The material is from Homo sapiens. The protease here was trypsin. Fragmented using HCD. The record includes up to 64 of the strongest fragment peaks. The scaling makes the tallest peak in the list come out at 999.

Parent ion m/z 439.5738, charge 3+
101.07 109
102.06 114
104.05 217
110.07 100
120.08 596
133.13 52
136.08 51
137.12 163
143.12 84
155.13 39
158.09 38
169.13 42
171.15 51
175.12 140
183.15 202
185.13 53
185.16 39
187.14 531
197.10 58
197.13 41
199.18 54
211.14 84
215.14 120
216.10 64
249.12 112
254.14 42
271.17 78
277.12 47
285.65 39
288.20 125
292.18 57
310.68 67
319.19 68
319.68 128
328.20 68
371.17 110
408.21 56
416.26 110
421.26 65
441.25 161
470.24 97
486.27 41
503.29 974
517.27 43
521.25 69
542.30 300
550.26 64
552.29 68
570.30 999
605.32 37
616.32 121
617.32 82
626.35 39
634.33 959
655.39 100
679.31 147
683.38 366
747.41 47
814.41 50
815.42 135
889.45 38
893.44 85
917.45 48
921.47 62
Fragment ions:
y1 +R	175.12
y2 +I	288.20
y3 +Q	416.26
y4 +S	503.29
y5 +M	634.33
y6 +L	747.41
y9²⁺ +LNE	552.29
b4	441.25
b5 +E	570.30
b5²⁺	285.65
b6 +L	683.38
b7 +M	814.41
y1-NH3	158.09
y2-NH3	271.17
y4-NH3	486.27
y5-H2O	616.32
b2-NH3	197.10
a5	542.30
a6	655.39
int(SQ)	216.10
immonium Q	101.07
immonium E	102.06
immonium M	104.05
Ranking:
#1 GRLNELMSQIR: 99%
PTMs: none; Precursor error: -2.6 ppm; Share of listed intensity explained: 56%; Cleavages seen: 8 of 10; Protein: Nucleoporin p54 (NUP54, Q7Z3B4); Species: Homo sapiens; Precursor neutral mass: 1315.700 Da; Stretches of unproven order: G1-R2, L3-N4